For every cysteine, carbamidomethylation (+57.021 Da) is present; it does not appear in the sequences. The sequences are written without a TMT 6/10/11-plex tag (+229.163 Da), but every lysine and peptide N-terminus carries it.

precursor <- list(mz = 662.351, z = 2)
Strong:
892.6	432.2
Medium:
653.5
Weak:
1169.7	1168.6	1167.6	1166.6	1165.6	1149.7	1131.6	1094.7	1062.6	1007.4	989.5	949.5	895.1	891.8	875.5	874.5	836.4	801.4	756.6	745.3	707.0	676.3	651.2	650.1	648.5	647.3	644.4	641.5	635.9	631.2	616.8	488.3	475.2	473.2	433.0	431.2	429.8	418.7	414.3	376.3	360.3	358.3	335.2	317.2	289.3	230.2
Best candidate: SDPFCILSR (near certain)
Modified residues: only the fixed ones
Cleavages seen: 7 of 8
Protein: Nicotinic receptor-associated protein 1 (PAPYR_5634, A0ABQ8ULT5)
Taxon: Paratrimastix pyriformis
Order taken from the database: P3-F4
Labelled peaks:
ion	m/z
y(7)	892.6
y(8)	1007.4
b(1)	317.2
b(2)	432.2
b(4)	676.3
b(5)	836.4
b(6)	949.5
b(7)	1062.6
b(8)	1149.7
b(2)-H2O	414.3
parent-H2O²⁺	653.5
b(2) M+1	433.0

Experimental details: organism=Paratrimastix pyriformis. Experimental condition: material: cells; tmt channels: differential centrifugation subcellular fractions (LOPIT). Peptides were generated by digestion with trypsin. MS2 spectra: CID, acquired on Orbitrap Fusion. Fragment m/z values are accurate only to about 0.5.